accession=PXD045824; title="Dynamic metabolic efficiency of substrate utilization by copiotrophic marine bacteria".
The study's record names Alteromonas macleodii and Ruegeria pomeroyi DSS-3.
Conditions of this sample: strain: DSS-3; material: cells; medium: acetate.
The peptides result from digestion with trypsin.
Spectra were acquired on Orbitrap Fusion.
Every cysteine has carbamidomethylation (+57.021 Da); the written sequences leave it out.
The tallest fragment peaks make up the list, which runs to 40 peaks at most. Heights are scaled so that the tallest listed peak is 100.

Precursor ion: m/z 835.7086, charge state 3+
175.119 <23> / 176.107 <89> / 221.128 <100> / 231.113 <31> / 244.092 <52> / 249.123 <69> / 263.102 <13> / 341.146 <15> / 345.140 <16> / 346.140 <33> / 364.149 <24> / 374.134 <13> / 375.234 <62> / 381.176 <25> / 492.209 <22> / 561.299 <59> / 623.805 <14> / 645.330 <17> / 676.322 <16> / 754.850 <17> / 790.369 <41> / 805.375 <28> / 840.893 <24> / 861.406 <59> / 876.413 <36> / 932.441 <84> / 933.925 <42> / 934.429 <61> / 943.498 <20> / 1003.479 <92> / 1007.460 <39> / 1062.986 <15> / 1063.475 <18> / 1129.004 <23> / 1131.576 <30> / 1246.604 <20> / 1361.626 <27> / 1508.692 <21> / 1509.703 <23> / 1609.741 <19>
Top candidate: FTDQFDAATFDDKAAANDADLSR - very strong
Modifications: none
Chemical formula: C107H157N29O41
Matched intensity: 85%
Bonds covered: 19 of 22
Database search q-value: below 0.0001
Organism: Ruegeria pomeroyi
Order taken from the database: F1-T2, A19-D20, L21-S22
Annotated peaks:
175.12: y1
221.13: a2
231.11: b2-H2O
244.09: int DQ
249.12: b2
263.10: int FD
345.14: int TDQ
346.14: b3-H2O
364.15: b3
375.23: y3
492.21: b4
561.30: y5
623.81: y12++
676.32: y6
754.85: y14++
790.37: y7
805.38: y15++
840.89: y16++
861.41: y8
876.41: y17++
932.44: y9
933.93: y18++
934.43: y18++ 13C
1003.48: y10
1007.46: y19++
1129.00: y21++
1131.58: y11
1246.60: y12
1361.63: y13
1508.69: y14
1509.70: y14 13C
1609.74: y15